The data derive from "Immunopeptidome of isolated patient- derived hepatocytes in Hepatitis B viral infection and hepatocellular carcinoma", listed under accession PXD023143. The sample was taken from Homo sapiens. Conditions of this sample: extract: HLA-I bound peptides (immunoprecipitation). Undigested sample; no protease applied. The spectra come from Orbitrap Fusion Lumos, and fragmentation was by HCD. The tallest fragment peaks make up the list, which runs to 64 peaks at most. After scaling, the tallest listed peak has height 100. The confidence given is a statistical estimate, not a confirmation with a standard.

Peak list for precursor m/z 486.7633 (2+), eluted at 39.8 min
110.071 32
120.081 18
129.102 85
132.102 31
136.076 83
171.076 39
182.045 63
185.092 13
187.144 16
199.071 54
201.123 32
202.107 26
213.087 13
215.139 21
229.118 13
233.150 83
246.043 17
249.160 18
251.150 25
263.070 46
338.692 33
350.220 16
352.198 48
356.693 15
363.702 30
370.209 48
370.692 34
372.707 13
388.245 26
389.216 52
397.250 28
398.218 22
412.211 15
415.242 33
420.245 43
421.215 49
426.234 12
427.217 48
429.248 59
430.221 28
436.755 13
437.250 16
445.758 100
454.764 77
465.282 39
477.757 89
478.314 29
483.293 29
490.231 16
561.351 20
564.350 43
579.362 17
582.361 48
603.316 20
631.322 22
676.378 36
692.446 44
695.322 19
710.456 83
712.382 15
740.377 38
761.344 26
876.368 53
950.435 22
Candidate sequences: {"DM[+15.9949]KVLHTI": "firm"}
PTMs: oxidation on M2
Chemical formula: C42H73N11O13S
Error: +1.1 ppm
Share of listed intensity explained: 54%
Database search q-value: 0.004
Organism: Homo sapiens
Order not shown by the fragments: none
Explained peaks: y1 = 132.102, y2 = 233.150, y3 = 370.209, y4 = 483.293, y5 = 582.361, y6 = 710.456, y7++ = 429.248, b2 = 263.070, b4 = 490.231, b5 = 603.316, b6 = 740.377, b6++ = 370.692, b7++ = 421.215, y2-H2O = 215.139, y3-H2O = 352.198, y4-H2O = 465.282, y5-H2O = 564.350, y6-H2O = 692.446, y7-CH4SO++ = 397.250, y7-H2O++ = 420.245, b2-CH4SO = 199.071, b4-CH4SO = 426.234, b6-CH4SO = 676.378, b7-H2O++ = 412.211, a6 = 712.382, prec-CH4SO++ = 454.764, prec-H2O++ = 477.757, internal LH = 251.150, internal VLH = 350.220, internal KVLH = 478.314, immonium H = 110.071